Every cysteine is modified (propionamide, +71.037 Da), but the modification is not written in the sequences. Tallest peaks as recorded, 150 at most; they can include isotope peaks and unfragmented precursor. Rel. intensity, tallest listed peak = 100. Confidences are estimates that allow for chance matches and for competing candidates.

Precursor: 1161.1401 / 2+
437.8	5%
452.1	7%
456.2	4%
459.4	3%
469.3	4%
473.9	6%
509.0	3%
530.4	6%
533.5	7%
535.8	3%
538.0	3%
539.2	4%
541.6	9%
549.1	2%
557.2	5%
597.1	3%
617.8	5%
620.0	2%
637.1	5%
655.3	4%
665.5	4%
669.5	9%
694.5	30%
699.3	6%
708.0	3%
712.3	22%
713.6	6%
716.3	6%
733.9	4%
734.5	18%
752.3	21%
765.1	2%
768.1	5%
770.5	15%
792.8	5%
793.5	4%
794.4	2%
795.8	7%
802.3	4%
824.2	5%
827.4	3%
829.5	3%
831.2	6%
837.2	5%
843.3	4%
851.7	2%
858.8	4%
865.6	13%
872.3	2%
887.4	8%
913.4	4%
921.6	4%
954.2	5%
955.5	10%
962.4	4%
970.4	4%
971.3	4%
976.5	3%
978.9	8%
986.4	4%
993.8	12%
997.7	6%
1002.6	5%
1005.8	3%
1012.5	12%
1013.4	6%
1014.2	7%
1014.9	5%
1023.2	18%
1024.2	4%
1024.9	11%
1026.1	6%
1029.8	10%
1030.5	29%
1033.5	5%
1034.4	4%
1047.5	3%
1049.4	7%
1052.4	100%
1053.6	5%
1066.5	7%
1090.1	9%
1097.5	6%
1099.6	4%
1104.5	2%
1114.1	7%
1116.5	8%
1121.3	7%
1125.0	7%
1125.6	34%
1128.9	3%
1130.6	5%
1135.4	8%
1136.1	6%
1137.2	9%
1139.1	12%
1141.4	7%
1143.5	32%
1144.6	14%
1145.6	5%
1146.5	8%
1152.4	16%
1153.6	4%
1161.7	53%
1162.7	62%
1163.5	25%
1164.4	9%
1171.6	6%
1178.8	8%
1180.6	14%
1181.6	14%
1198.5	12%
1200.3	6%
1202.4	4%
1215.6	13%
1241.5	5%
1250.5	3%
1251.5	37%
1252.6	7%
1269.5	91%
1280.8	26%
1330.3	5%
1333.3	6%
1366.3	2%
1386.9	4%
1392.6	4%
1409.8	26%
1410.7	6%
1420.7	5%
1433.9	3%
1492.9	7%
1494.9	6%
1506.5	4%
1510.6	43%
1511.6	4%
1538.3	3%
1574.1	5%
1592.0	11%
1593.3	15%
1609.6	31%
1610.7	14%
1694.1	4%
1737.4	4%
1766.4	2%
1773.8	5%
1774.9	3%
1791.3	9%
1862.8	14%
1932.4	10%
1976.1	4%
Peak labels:
469.3 → b6
712.3 → b9
793.5 → b10-H2O
794.4 → b10-H2O M+1
827.4 → y9
955.5 → y11
1023.2 → b12-H2O
1024.2 → b12-H2O M+1
1052.4 → y12
1053.6 → y12 M+1
1251.5 → b14-H2O
1252.6 → b14-H2O M+1
1269.5 → b14
1280.8 → y14
1392.6 → y15-NH3
1409.8 → y15
1410.7 → y15 M+1
1510.6 → y16
1511.6 → y16 M+1
1609.6 → y17
1610.7 → y17 M+1
1773.8 → b20-H2O
1774.9 → b20-H2O M+1
1862.8 → b21
Leading candidate: GAVVAAGSVVTEDIPAGVVVAGSPAK (confidence 0.90)
Modifications: none
Molecular formula: C102H173N27O34
Mass error: +0.8 ppm
Intensity explained: 32%
Source protein: 2,3,4,5-tetrahydropyridine-2,6-dicarboxylate N-acetyltransferase (dapD, A0A4P9CD25)
Location: 197-222
Species: Eubacterium maltosivorans
Neutral mass: 2320.266 Da
Order not shown by the fragments: G1-A6, G7-V9, D13-I14, A16-G17, V18-A21, G22-K26

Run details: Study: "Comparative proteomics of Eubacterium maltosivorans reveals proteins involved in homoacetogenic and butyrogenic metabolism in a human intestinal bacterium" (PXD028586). The sample analysed here came from Eubacterium maltosivorans. Recorded for this sample: material: cells; time: late exponential phase. Proteolysis: trypsin. Precursors were fragmented using CID; instrument: LTQ Orbitrap. Fragments were measured at unit resolution, so match them within 0.5 m/z.